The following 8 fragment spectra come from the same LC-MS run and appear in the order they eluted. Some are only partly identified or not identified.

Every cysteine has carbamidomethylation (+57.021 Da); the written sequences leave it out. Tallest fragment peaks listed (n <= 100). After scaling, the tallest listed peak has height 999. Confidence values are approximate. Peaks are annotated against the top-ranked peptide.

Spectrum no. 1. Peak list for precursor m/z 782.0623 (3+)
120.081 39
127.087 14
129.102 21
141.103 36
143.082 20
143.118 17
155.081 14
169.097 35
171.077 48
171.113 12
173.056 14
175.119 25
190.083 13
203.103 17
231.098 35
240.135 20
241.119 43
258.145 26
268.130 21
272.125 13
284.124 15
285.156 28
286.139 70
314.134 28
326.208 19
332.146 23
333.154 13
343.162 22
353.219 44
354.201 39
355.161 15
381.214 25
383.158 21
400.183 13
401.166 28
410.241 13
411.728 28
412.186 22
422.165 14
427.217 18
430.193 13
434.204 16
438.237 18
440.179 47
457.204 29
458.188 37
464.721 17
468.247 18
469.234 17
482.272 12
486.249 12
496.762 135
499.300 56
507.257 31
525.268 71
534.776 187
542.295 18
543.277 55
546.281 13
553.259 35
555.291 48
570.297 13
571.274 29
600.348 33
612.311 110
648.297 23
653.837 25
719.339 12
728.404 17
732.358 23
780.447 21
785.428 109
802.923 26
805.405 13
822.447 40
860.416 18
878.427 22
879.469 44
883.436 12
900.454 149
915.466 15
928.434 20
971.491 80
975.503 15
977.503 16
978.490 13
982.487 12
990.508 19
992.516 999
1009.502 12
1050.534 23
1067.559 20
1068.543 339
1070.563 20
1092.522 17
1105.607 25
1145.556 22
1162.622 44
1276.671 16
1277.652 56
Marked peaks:
120.081	immonium F
175.119	y1
203.103	a2
231.098	b2
284.124	internal PAN[Deamidated]
286.139	internal VDA
314.134	b3-H2O
332.146	b3
333.154	internal GFQ
343.162	internal QVD
353.219	internal AIPA
427.217	b4-H2O
434.204	internal TGFQ
482.272	y4-NH3
486.249	y9++
499.300	y4
534.776	y10++
546.281	b5
600.348	y5
728.404	y6
732.358	b7-H2O
785.428	y7
860.416	b8-H2O
878.427	b8
883.436	y8-NH3
900.454	y8
971.491	y9
977.503	b9
1050.534	y10-H2O
1068.543	y10
1092.522	b10
1145.556	b11-H2O
Possible peptides:
* TETITGFQVDAIPAN[Deamidated]GQTPVQR (0.99)
Mods: deamidation on N15; Molecular formula: C101H162N28O36; Intensity explained: 35%; Protein: Fibronectin (Fn1, P11276); Taxon: Mus musculus

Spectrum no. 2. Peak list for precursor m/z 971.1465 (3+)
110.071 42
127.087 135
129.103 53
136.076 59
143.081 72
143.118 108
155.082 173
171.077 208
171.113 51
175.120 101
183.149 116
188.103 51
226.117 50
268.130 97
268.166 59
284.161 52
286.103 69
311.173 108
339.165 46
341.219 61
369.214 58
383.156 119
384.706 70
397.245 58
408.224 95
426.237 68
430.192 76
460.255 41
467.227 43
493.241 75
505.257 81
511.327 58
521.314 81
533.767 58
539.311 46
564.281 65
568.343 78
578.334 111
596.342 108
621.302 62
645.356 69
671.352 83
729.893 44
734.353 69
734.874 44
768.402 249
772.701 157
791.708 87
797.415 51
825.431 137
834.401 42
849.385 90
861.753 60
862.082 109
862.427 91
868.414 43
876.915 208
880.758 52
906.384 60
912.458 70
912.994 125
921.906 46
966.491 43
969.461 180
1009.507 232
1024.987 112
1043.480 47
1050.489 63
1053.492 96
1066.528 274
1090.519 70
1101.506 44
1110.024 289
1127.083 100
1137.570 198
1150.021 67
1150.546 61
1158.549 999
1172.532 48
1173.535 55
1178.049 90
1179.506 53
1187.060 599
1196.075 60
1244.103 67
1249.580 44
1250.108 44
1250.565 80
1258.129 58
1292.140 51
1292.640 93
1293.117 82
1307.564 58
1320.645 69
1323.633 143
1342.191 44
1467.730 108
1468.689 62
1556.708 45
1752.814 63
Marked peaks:
127.087	internal GP-CO
143.081	internal P[Oxidation]G-CO
143.118	a2
155.082	internal GP
171.077	internal P[Oxidation]G
171.113	b2
175.120	y1
268.130	internal GPP[Oxidation]
268.166	internal GPI
286.103	internal P[Oxidation]GD
311.173	b4-H2O
339.165	internal PSGP
369.214	internal LTGP
384.706	y8++
408.224	b5-H2O
426.237	b5
430.192	internal DKGE
505.257	y11++
521.314	b6-H2O
533.767	y12++
568.343	a7
578.334	b7-H2O
596.342	b7
671.352	y7
768.402	y8
825.431	y9
880.758	y30+++
912.458	y10
1009.507	y11
1024.987	y23++
1053.492	y24++
1066.528	y12
1101.506	y25-NH3++
1110.024	y25++
1137.570	y13
1158.549	y26++
1178.049	y27-H2O++
1187.060	y27++
1249.580	y14-NH3
1292.140	y29++
1292.640	y29++ M+1
1320.645	y30++
1323.633	y15
Possible peptides:
* GLTGPIGPP[Oxidation]GP[Oxidation]AGAP[Oxidation]GDKGEAGPSGPP[Oxidation]GPTGAR (0.70)

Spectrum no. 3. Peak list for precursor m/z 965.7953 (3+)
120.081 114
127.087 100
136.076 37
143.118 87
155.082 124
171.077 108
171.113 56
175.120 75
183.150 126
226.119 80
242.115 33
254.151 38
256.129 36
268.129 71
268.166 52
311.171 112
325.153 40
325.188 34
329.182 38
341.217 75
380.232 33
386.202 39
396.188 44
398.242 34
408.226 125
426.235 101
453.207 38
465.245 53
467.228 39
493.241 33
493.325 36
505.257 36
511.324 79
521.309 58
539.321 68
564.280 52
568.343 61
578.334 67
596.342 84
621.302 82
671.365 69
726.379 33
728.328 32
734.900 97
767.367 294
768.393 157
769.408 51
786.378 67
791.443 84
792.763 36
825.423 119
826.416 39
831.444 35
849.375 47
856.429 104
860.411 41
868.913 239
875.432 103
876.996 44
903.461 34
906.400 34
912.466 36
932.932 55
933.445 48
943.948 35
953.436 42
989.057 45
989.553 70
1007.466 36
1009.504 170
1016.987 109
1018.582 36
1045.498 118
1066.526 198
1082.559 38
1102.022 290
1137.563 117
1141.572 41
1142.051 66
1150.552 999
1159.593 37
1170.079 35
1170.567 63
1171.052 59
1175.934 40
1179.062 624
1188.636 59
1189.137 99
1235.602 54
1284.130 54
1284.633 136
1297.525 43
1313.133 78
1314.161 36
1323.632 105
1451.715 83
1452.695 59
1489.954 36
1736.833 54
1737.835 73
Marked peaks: no ion series assigned
Possible peptides: no confident match

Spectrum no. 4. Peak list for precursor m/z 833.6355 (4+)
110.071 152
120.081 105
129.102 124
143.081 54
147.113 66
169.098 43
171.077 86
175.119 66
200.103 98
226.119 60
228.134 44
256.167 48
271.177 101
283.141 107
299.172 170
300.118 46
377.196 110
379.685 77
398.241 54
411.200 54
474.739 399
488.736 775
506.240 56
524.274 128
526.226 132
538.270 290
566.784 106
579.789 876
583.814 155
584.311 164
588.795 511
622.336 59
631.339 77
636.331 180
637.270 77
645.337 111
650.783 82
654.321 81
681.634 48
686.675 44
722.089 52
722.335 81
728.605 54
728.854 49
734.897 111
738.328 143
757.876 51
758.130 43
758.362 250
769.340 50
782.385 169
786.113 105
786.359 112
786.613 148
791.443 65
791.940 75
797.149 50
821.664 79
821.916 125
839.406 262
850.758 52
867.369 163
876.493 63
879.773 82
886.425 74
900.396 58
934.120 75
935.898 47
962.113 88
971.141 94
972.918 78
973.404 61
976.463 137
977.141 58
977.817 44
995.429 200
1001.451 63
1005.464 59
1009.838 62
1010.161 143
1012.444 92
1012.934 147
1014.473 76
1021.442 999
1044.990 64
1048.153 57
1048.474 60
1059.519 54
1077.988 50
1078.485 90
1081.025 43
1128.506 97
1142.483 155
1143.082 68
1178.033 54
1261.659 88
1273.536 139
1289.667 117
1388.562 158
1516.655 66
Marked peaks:
110.071	immonium H
120.081	immonium F
175.119	y1
283.141	internal PGQ
377.196	y3
411.200	b7-H2O++
488.736	b8++
506.240	y4
526.226	internal PGQQD
538.270	b9++
579.789	b10-H2O++
588.795	b10++
636.331	b11-H2O++
645.337	b11++
654.321	internal PGQQDK
686.675	b18+++
738.328	y6
782.385	b6
839.406	b7
867.369	y7
935.898	y15-NH3++
972.918	y16++
976.463	b8
995.429	y8
1012.444	y17-H2O++
1012.934	y17-NH3++
1021.442	y17++
1077.988	y18++
1078.485	y18++ M+1
1128.506	y19++
1142.483	y9
1178.033	y20++
1273.536	y10
1289.667	b11
1388.562	y11
1516.655	y12
Possible peptides:
* YRFLSN[Deamidated]GHVTIPGQQDKDMFQETMEAMR isolated at M+1 (0.90)
Mods: deamidation on N6; Molecular formula: C143H220N40O46S3; Intensity explained: 56%; Protein: Myosin-9 (Myh9, Q8VDD5); Taxon: Mus musculus

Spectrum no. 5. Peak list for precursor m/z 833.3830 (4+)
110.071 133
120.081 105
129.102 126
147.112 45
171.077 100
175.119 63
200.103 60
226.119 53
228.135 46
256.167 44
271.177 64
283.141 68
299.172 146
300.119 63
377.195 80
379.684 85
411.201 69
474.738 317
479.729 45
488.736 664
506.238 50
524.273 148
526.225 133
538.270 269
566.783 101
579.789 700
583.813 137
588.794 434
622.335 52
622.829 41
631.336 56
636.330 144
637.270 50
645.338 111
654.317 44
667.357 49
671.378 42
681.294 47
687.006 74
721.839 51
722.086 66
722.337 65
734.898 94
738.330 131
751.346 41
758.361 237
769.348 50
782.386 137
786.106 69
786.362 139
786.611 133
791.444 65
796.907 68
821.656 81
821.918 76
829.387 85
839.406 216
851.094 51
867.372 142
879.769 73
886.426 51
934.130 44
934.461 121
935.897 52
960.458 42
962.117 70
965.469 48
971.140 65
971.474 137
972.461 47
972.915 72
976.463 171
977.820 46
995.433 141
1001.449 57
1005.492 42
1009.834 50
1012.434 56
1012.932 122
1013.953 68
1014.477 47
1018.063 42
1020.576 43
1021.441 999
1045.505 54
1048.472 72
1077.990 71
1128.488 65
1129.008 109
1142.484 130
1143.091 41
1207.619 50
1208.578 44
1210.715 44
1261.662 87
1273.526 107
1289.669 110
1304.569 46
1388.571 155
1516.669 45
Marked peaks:
110.071	immonium H
120.081	immonium F
175.119	y1
283.141	internal PGQ
377.195	y3
411.201	b7-H2O++
479.729	b8-H2O++
488.736	b8++
506.238	y4
526.225	internal PGQQD
538.270	b9++
579.789	b10-H2O++
588.794	b10++
636.330	b11-H2O++
637.270	y5
645.338	b11++
654.317	internal PGQQDK
667.357	b5
681.294	y17+++
738.330	y6
782.386	b6
839.406	b7
867.372	y7
935.897	y15-NH3++
972.915	y16++
976.463	b8
995.433	y8
1012.434	y17-H2O++
1012.932	y17-NH3++
1021.441	y17++
1077.990	y18++
1142.484	y9
1261.662	a11
1273.526	y10
1289.669	b11
1388.571	y11
1516.669	y12
Possible peptides:
* YRFLSN[Deamidated]GHVTIPGQQDKDMFQETMEAMR (0.98)
Mods: deamidation on N6; Molecular formula: C143H220N40O46S3; Intensity explained: 56%; Protein: Myosin-9 (Myh9, Q8VDD5); Taxon: Mus musculus

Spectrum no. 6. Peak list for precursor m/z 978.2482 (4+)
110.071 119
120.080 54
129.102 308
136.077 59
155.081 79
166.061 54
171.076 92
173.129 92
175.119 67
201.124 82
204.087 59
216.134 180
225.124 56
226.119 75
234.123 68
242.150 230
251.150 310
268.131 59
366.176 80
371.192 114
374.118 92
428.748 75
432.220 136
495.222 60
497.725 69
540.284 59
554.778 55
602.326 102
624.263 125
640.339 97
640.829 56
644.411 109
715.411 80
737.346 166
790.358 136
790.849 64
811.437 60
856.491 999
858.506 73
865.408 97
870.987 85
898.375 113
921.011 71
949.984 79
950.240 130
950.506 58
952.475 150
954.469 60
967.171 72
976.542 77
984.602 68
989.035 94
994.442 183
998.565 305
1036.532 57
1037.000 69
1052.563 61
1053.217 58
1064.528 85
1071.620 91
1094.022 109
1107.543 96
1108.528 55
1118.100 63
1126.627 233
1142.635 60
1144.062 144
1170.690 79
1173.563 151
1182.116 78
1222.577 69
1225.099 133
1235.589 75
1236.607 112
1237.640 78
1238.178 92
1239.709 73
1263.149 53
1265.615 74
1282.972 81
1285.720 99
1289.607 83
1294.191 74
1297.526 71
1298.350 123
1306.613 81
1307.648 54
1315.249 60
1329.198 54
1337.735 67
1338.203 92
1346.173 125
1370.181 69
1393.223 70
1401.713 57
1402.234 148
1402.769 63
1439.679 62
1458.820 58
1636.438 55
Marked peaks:
110.071	immonium H
175.119	y1
251.150	b2
366.176	b3
371.192	internal EIQ
374.118	internal DEE
428.748	y8++
495.222	b4
497.725	b8++
624.263	b5
644.411	y6
737.346	b6
856.491	y8
865.408	b7
870.987	y16++
949.984	y33++++
950.240	y33++++ M+1
984.602	y9
989.035	y18++
994.442	b8
1071.620	y10
1107.543	b9
1118.100	y20++
1170.690	y11
1182.116	y21++
1235.589	b10
1285.720	y12
1289.607	b11-NH3
1294.191	y23-NH3++
1306.613	b11
1329.198	y24-H2O++
1338.203	y24++
1393.223	y25-H2O++
1402.234	y25++
Possible peptides:
* LHDEEIQELQAQIQEQ[Deamidated]HVQIDVDVSKPDLTAALR (0.45)
* LHDEEIQELQAQIQEQHVQ[Deamidated]IDVDVSKPDLTAALR (0.25)
* LHDEEIQELQAQIQ[Deamidated]EQHVQIDVDVSKPDLTAALR (0.20)
The site of the modification is ambiguous.
Protein: Vimentin (Vim, P20152); Taxon: Mus musculus

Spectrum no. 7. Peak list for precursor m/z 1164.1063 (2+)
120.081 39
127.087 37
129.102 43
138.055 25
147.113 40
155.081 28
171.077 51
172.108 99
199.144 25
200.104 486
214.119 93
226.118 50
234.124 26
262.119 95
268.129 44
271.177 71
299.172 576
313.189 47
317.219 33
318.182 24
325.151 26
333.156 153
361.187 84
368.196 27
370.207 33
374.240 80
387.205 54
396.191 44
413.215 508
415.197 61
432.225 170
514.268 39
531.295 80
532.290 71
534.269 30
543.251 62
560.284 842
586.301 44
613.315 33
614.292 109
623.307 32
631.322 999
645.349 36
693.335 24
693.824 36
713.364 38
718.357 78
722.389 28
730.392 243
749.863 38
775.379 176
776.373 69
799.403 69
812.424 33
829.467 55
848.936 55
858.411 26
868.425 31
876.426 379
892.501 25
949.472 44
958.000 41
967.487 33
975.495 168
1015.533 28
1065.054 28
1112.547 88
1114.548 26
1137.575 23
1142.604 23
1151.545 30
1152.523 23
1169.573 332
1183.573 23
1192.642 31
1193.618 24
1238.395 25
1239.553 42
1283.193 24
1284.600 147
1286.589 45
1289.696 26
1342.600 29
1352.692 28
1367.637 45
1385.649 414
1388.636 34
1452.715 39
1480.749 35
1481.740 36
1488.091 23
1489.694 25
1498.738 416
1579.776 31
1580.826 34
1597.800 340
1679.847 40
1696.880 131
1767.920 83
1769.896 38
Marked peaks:
120.081	immonium F
129.102	y1-H2O
147.113	y1
172.108	a2
199.144	internal VV
200.104	b2
214.119	internal VN
234.124	internal NF-CO
262.119	internal NF
271.177	a3
299.172	b3
313.189	internal VVN
317.219	y3
318.182	internal FAV
333.156	internal NFA
361.187	internal VNF
374.240	y4
396.191	b4-NH3
413.215	b4
432.225	internal VNFA
532.290	a5
534.269	y5
543.251	b5-NH3
560.284	b5
613.315	b6-H2O
614.292	b6-NH3
631.322	b6
693.335	y14++
713.364	b7-NH3
718.357	y7
730.392	b7
749.863	y15++
775.379	y8
799.403	y16++
812.424	b8-NH3
829.467	b8
848.936	b17++
858.411	y9-H2O
876.426	y9
949.472	y19-NH3++
958.000	y19++
975.495	y10
1112.547	y11
1169.573	y12
1284.600	y13
1352.692	b13
1367.637	y14-H2O
1385.649	y14
1498.738	y15
1579.776	y16-H2O
1597.800	y16
1679.847	b17-NH3
1696.880	b17
1767.920	y18
Possible peptides:
* [Carbamyl]-GVVNFAVVITDGHVTGSPCGGIK (0.90)
Mods: carbamylation on the N-terminus; Molecular formula: C101H163N29O32S; Intensity explained: 84%; Protein: Collagen alpha-2(VI) chain (Col6a2, Q02788); Taxon: Mus musculus

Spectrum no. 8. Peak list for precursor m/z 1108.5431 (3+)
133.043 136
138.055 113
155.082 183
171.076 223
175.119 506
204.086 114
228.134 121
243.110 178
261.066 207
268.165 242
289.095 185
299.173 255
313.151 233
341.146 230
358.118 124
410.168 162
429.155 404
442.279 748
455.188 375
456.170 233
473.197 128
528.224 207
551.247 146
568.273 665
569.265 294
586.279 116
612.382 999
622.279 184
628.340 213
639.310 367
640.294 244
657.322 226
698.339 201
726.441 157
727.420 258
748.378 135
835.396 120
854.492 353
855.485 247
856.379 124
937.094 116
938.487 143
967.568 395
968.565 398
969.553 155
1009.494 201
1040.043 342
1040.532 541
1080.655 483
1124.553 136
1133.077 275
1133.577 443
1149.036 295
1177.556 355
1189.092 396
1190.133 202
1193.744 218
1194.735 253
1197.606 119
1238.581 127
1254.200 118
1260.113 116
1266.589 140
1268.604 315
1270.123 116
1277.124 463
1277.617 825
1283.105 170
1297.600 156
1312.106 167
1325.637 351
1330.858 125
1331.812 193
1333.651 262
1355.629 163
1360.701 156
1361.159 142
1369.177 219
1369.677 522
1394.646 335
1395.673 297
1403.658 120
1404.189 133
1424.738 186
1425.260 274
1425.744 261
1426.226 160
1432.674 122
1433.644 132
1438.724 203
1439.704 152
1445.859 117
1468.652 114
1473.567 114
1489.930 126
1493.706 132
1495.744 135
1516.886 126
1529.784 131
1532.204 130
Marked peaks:
133.043	immonium C(cam)
175.119	y1
228.134	internal NL
243.110	internal QN
268.165	internal GLP
289.095	internal CQ
299.173	internal ANL
341.146	b4-H2O
442.279	y4
455.188	b5-H2O
456.170	b5-NH3
473.197	b5
568.273	b6-H2O
569.265	b6-NH3
586.279	b6
612.382	y6
639.310	b7-H2O
640.294	b7-NH3
657.322	b7
854.492	y8
938.487	y17++
967.568	y9
968.565	y9 M+1
1040.532	y19++
1080.655	y10
1124.553	y20-H2O++
1133.577	y20++
1189.092	y21-NH3++
1193.744	y11
1197.606	y21++
1268.604	y22-H2O++
1277.617	y22++
1325.637	y23-NH3++
1361.159	y24-NH3++
1369.677	y24++
1426.226	y25++
1432.674	b26-H2O++
1516.886	y14
Possible peptides:
* ETGANLAICQWGFDDEAN[Deamidated]HLLLQNGLPAVR (0.90)
Mods: deamidation on N18; Molecular formula: C145H223N41O47S; Intensity explained: 51%; Protein: T-complex protein 1 subunit epsilon (Cct5, P80316); Taxon: Mus musculus

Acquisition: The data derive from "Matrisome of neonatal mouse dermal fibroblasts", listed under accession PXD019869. The biological source of the sample is Mus musculus. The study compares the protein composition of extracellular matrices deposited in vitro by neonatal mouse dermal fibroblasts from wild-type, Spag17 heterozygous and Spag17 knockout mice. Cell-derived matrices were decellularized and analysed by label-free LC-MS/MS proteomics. Recorded for this sample: material: extracellular matrix deposited by neonatal dermal fibroblasts; genotype: wild type; extract: decellularized matrix, urea solubilized, deglycosylated, Lys-C/trypsin digest. Digestion protease: trypsin. MS/MS acquired on LTQ Orbitrap Velos.